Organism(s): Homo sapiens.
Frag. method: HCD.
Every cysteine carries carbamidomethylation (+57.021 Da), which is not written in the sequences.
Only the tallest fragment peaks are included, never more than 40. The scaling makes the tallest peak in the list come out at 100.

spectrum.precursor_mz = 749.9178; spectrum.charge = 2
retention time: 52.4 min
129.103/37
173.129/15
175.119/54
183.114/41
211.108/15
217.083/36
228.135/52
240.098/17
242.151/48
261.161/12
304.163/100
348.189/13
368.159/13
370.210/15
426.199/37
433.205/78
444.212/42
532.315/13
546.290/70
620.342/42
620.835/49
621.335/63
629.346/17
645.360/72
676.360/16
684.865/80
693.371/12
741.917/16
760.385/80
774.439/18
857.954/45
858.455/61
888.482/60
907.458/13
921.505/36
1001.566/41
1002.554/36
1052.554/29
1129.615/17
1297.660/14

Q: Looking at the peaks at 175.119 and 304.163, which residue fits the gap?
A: That is a gap of 129.044, so it matches glutamate (E) (residue mass 129.043).

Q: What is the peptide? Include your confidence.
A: LQQQLKDVLEER - firm

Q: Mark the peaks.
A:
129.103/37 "unassigned"
173.129/15 "unassigned"
175.119/54 "y1"
183.114/41 "unassigned"
211.108/15 "unassigned"
217.083/36 "unassigned"
228.135/52 "unassigned"
240.098/17 "unassigned"
242.151/48 "b2"
261.161/12 "unassigned"
304.163/100 "y2"
348.189/13 "unassigned"
368.159/13 "unassigned"
370.210/15 "b3"
426.199/37 "unassigned"
433.205/78 "y3"
444.212/42 "unassigned"
532.315/13 "unassigned"
546.290/70 "y4"
620.342/42 "y10-H2O²⁺"
620.835/49 "y10-NH3²⁺"
621.335/63 "y10-NH3²⁺ iso1"
629.346/17 "y10²⁺"
645.360/72 "y5"
676.360/16 "unassigned"
684.865/80 "y11-NH3²⁺"
693.371/12 "y11²⁺"
741.917/16 "unassigned"
760.385/80 "y6"
774.439/18 "unassigned"
857.954/45 "unassigned"
858.455/61 "unassigned"
888.482/60 "y7"
907.458/13 "unassigned"
921.505/36 "unassigned"
1001.566/41 "y8"
1002.554/36 "unassigned"
1052.554/29 "unassigned"
1129.615/17 "y9"
1297.660/14 "unassigned"

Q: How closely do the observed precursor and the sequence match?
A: With a calculated m/z of 749.9148, the error comes to +4.0 ppm.

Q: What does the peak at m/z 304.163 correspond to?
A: Peak m/z 304.163 -> y2: the last 2 residues (ER), charge 1+.

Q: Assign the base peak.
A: Assignment for m/z 304.163: y2, i.e. the last 2 residues (ER), charge 1+.

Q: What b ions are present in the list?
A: b2 and b3.